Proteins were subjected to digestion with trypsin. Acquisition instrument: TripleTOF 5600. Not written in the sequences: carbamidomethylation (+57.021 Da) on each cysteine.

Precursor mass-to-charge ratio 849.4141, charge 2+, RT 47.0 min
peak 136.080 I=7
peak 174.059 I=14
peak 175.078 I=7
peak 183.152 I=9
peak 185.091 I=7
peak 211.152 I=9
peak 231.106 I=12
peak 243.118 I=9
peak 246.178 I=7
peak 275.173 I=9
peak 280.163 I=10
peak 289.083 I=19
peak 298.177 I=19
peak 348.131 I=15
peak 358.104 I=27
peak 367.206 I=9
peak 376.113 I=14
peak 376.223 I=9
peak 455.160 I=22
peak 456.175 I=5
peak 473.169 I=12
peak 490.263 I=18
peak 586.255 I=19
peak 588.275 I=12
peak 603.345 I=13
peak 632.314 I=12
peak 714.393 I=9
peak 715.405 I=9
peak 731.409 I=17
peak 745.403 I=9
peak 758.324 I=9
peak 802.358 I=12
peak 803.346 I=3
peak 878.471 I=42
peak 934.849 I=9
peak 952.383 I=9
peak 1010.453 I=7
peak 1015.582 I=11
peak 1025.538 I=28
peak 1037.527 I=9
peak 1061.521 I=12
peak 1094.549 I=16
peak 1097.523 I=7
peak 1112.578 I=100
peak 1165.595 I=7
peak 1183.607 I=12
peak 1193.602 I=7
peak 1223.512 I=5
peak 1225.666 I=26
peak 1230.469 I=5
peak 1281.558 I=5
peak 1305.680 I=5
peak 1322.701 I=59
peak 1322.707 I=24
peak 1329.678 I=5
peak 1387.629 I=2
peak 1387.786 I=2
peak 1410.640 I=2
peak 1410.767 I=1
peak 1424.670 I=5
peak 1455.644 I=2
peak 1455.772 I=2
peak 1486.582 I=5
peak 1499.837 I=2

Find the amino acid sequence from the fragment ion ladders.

With m/z 849.4141 and charge 2+, the precursor has a neutral mass of 1696.814 Da.

y series (read from the C-terminus; start 19.018, water plus a proton):
y ion 275.173: +256.155 = a gap that could be K + Q
y ion 376.223: +101.050 = T
y ion 490.263: +114.040 = N
y ion 603.345: +113.082 = L/I
y ion 731.409: +128.064 = Q
y ion 878.471: +147.062 = F
y ion 1025.538: +147.067 = F
y ion 1112.578: +87.040 = S
y ion 1225.666: +113.088 = L/I
y ion 1322.707: +97.041 = P
The last y ion falls 375.11 short of MH+, which corresponds to an unassigned stretch

The b series goes from the N-terminus, and its starting value is a proton (1.007):
b1 174.059: +173.052 = M with the terminal +42.01
b2 289.083: +115.024 = D
b3 376.113: +87.030 = S
b4 473.169: +97.056 = P
b5 586.255: +113.086 = L/I

That gives (ac)-MDSPLSFFQLNT<256.155>; these steps do not settle the rest. L = Leu or Ile.

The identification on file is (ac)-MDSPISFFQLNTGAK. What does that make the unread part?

Gap 256.155 -> GAK (256.154)
The whole peptide comes to 1696.813 Da, against 1696.814 measured.

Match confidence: 99%
Annotation:
174.06 b1+
185.09 int SP
275.17 y3+
289.08 b2+
298.18 int SPI
358.10 b3-H2O+
376.11 b3+
376.22 y4+
455.16 b4-H2O+
473.17 b4+
490.26 y5+
586.26 b5+
603.35 y6+
731.41 y7+
802.36 b7-H2O+
878.47 y8+
1025.54 y9+
1094.55 y10-H2O+
1112.58 y10+
1225.67 y11+
1305.68 y12-NH3+
1322.71 y12+